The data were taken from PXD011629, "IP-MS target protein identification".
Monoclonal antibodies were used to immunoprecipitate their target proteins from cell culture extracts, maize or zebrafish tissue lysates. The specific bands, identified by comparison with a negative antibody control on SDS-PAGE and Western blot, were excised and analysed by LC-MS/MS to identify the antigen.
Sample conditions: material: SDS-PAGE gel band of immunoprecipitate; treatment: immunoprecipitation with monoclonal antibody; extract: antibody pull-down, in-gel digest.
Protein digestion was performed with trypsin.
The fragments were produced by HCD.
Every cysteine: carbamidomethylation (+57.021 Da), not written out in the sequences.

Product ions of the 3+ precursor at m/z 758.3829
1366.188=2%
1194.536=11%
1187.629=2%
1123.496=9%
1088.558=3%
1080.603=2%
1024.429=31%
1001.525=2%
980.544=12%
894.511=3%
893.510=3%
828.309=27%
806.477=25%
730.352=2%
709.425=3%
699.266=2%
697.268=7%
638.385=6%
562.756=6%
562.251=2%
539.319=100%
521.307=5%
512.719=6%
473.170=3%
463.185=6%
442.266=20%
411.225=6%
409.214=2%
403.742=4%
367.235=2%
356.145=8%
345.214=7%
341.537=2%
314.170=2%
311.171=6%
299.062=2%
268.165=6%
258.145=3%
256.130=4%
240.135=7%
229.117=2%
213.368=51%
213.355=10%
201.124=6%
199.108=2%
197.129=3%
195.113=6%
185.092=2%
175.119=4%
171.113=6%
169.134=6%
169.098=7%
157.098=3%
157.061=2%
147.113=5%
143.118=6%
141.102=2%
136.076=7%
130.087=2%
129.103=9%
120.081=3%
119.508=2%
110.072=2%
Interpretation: MPDEPEEPVVAVSSPAVPPPTK
Probability: 98%
Could also be: none close
Modified residues: none
Formula: C101H161N23O34S
Calculated monoisotopic mass: 2272.1297 Da
Bonds covered: 15 of 21
Taxon: Homo sapiens
Residues the ladder does not order: M1-E4, P5-E6, P8-V9, P20-T21
Peak assignments:
147.113 → y1
345.214 → y3
442.266 → y4
539.319 → y5
638.385 → y6
709.425 → y7
806.477 → y8
403.742 → y8++
893.510 → y9
980.544 → y10
473.170 → b4
699.266 → b6
828.309 → b7
1024.429 → b9
1123.496 → b10
1194.536 → b11
129.103 → y1-H2O
130.087 → y1-NH3
521.307 → y5-H2O
141.102 → int PA-CO
143.118 → int VA-CO
157.098 → int SP-CO
169.098 → int PA
169.134 → int PV-CO
171.113 → int VA
185.092 → int SP
195.113 → int PP
197.129 → int PV
199.108 → int PT
240.135 → int AVS-H2O
256.130 → int SPA
258.145 → int AVS
268.165 → int PAV
356.145 → int EPE
367.235 → int PVVA
697.268 → int PDEPEE
894.511 → y9 M+1